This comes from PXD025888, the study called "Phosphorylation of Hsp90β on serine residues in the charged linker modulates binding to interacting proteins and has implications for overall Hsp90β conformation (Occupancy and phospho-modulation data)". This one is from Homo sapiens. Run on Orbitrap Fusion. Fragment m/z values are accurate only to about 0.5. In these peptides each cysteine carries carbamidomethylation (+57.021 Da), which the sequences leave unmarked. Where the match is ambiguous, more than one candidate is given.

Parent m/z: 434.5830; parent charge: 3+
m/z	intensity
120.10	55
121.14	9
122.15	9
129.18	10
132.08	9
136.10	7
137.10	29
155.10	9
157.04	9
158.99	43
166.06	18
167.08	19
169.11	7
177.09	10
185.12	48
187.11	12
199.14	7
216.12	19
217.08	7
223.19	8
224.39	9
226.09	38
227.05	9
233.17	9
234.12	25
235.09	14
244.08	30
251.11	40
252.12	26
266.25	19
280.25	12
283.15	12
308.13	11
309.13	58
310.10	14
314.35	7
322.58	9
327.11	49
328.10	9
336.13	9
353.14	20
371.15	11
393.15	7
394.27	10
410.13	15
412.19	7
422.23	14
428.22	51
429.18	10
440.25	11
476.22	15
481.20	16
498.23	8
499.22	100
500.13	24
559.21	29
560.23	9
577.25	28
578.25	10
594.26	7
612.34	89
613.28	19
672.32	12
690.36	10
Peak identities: 185.12 [y1 +R(+10)], 371.15 [y2 +W], 428.22 [y3 +G], 499.22 [y4 +A], 612.34 [y5 +I], 251.11 [b2 +IH], 476.22 [b4 +PQ], 577.25 [b5 +T], 690.36 [b6 +I], 167.08 [y1-H2O], 353.14 [y2-H2O], 481.20 [y4-H2O], 672.32 [b6-H2O], 393.15 [b7-H2O(2+)], 559.21 [b10(2+) or b5-H2O], 158.99 [immonium W], 429.18 [y3 M+1], 500.13 [y4 M+1], 578.25 [b5 M+1], 613.28 [y5 M+1]
Candidates:
1. IHPQTIIAGWR(+10) | very high
PTMs: a heavy SILAC label on R11 | Theoretical neutral mass: 1300.7280 Da | Precursor error: -0.6 ppm | Species: Homo sapiens | Order not fixed by the main ion series: I1-H2, P3-Q4